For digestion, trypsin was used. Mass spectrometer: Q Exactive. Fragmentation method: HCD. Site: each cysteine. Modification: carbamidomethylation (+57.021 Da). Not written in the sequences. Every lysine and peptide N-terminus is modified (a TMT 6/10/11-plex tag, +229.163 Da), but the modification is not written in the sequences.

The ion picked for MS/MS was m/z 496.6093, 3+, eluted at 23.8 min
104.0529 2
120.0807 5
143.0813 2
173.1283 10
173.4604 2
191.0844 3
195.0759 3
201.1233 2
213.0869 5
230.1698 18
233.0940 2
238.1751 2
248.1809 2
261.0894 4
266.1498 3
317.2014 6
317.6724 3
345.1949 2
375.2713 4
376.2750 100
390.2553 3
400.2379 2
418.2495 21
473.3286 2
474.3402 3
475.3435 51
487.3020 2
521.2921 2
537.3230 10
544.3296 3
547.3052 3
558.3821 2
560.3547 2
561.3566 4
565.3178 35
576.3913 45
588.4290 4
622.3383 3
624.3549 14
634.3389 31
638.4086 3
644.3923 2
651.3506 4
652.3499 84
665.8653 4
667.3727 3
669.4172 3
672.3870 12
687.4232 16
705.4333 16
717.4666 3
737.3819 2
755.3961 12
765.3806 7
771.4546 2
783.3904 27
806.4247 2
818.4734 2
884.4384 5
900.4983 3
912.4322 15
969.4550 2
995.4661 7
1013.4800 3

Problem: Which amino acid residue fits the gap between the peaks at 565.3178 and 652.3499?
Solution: The residue mass of serine (S) is 87.0320, which matches the gap of 87.0321.

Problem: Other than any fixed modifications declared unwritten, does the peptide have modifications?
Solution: No, there is none to report.

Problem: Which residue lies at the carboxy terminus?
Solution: K, that is, lysine.

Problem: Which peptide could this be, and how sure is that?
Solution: STFSMETVK
Confidence: very strong

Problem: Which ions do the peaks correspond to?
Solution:
| m/z | ion |
|---|---|
| 376.2750 | y1 |
| 475.3435 | y2 |
| 238.1751 | y2++ |
| 576.3913 | y3 |
| 705.4333 | y4 |
| 317.2014 | b1 |
| 418.2495 | b2 |
| 565.3178 | b3 |
| 652.3499 | b4 |
| 783.3904 | b5 |
| 912.4322 | b6 |
| 1013.4800 | b7 |
| 558.3821 | y3-H2O |
| 687.4232 | y4-H2O |
| 400.2379 | b2-H2O |
| 547.3052 | b3-H2O |
| 634.3389 | b4-H2O |
| 765.3806 | b5-H2O |
| 995.4661 | b7-H2O |
| 390.2553 | a2 |
| 537.3230 | a3 |
| 624.3549 | a4 |
| 755.3961 | a5 |
| 884.4384 | a6 |
| 173.1283 | int TV-CO |
| 201.1233 | int TV |
| 233.0940 | int ME-CO |
| 261.0894 | int ME |
| 104.0529 | immonium M |
| 120.0807 | immonium F |
| 230.1698 | cleaved tag |
Apparently also in the isolation window: SLGGQVEIVK (3+), giving b4 544.3296, y3 588.4290, b5 672.3870, y4 717.4666, b6 771.4546, b7 900.4983